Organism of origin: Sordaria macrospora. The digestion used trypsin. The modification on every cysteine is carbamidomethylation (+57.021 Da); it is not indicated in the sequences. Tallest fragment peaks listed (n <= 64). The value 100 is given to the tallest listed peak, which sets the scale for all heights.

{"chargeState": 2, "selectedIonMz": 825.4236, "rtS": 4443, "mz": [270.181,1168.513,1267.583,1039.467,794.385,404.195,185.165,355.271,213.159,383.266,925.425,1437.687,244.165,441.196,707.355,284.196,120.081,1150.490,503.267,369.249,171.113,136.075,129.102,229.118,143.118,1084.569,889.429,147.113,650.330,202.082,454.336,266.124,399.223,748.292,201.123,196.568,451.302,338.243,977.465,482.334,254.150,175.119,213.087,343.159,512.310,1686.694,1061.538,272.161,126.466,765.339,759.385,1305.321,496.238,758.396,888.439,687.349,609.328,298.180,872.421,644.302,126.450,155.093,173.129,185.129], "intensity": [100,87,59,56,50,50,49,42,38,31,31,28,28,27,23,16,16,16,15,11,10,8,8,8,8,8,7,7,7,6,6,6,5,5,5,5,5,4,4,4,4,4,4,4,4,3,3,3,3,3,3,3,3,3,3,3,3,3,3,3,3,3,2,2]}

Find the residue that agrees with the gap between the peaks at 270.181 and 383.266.
Spacing 113.085 -> leucine or isoleucine (L/I), residue mass 113.084.

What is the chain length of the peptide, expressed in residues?
Residue count: 15.

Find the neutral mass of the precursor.
1648.833 Da. Working: subtract the proton mass 1.00728 from the m/z, then multiply by 2.

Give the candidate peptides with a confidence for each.
  VLGLVENMSGFVCPK | 0.99

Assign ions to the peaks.
b3 (270.181) | y10 (1168.513) | y11 (1267.583) | y9 (1039.467) | y7 (794.385) | y3 (404.195) | a2 (185.165) | a4 (355.271) | b2 (213.159) | b4 (383.266) | y8 (925.425) | y13 (1437.687) | y2 (244.165) | y6 (707.355) | internal LGL (284.196) | F immonium (120.081) | y10-H2O (1150.490) | y4 (503.267) | internal LG (171.113) | y1-H2O (129.102) | internal VE (229.118) | internal LG-CO (143.118) | y1 (147.113) | y5 (650.330) | a5 (454.336) | internal GLVE (399.223) | internal VE-CO (201.123) | b5 (482.334) | internal VEN (343.159)